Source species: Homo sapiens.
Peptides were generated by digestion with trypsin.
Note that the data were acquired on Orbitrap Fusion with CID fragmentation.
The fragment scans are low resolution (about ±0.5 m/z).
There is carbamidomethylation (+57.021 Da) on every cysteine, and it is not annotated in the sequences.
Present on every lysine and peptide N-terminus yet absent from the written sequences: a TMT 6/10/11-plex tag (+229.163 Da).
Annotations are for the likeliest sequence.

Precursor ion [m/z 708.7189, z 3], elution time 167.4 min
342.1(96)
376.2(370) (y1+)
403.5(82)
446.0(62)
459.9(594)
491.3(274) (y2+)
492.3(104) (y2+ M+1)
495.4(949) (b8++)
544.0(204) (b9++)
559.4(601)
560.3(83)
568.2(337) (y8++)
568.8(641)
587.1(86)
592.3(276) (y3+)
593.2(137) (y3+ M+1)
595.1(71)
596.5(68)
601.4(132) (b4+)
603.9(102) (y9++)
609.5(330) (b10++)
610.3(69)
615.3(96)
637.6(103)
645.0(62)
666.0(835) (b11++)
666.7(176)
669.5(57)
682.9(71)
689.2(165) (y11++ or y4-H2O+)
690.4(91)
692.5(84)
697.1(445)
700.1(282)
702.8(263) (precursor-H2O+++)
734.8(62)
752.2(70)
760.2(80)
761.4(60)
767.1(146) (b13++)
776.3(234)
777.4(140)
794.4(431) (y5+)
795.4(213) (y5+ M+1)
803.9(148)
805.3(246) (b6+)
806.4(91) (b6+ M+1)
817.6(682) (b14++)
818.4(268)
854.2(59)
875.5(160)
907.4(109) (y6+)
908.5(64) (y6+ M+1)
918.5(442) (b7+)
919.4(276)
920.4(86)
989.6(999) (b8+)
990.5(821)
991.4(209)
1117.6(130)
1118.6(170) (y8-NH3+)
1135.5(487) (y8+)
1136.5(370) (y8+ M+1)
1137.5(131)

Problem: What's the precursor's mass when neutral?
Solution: With 1.00728 as the proton mass, (m/z − 1.00728) × 3 = 2123.135 Da.

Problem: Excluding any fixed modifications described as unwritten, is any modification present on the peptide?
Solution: None.

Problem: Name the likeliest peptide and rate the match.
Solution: GNSIFGLAPMLSDTDK (99%)

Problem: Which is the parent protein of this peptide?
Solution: Alkaline phosphatase, tissue-nonspecific isozyme (ALPL, P05186), residues 392 to 407.

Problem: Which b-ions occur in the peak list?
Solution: b4, b6, b7, b8, b9, b10, b11, b13 and b14.

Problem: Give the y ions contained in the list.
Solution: y1, y2, y3, y5, y6, y8 and y9.